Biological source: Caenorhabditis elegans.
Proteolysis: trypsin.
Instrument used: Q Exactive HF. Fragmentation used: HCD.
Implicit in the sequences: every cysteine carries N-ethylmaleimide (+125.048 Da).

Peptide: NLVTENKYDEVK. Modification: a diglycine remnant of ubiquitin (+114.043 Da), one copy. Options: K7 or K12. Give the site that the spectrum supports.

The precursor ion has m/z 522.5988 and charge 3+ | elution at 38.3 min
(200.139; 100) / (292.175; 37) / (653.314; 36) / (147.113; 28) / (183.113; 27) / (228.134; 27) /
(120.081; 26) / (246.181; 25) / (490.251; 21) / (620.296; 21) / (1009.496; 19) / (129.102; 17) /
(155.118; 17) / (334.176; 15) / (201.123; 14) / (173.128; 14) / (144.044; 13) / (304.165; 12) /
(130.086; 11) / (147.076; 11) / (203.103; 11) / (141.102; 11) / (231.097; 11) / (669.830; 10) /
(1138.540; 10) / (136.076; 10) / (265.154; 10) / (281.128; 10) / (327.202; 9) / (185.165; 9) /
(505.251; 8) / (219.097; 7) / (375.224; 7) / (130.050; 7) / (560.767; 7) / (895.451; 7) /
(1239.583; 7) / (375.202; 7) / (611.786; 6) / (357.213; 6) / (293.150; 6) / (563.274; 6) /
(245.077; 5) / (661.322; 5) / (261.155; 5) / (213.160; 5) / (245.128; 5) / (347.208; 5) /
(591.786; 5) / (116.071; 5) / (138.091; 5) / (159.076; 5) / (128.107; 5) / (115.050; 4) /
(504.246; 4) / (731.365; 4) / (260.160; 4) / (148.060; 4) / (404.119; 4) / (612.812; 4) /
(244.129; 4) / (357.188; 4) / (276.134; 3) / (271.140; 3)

Placement on K7 fits y1+ at 147.113, y2+ at 246.181 and y4+ at 490.251; placement on K12 does not. Position of the modification: K7. Written out: NLVTENK[+114.0429]YDEVK.

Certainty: firm
Assigned peaks:
mz,ion
200.139,a2+
653.314,y5+
147.113,y1+
183.113,internal VT-H2O
228.134,b2+
246.181,y2+
490.251,y4+
620.296,y9++
1009.496,y7+
129.102,y1-H2O+
201.123,internal VT
173.128,internal VT-CO
130.086,y1-NH3+
203.103,internal TE-CO
231.097,internal TE
669.830,y10++
1138.540,y8+
136.076,Imm-Y
327.202,b3+
185.165,internal LV-CO
505.251,y7++
375.224,y3+
560.767,y8-H2O++
895.451,y6+
1239.583,y9+
611.786,y9-NH3++
357.213,y3-H2O+
245.077,internal DE
661.322,y10-NH3++
213.160,internal LV
357.188,internal NK[+114.0429]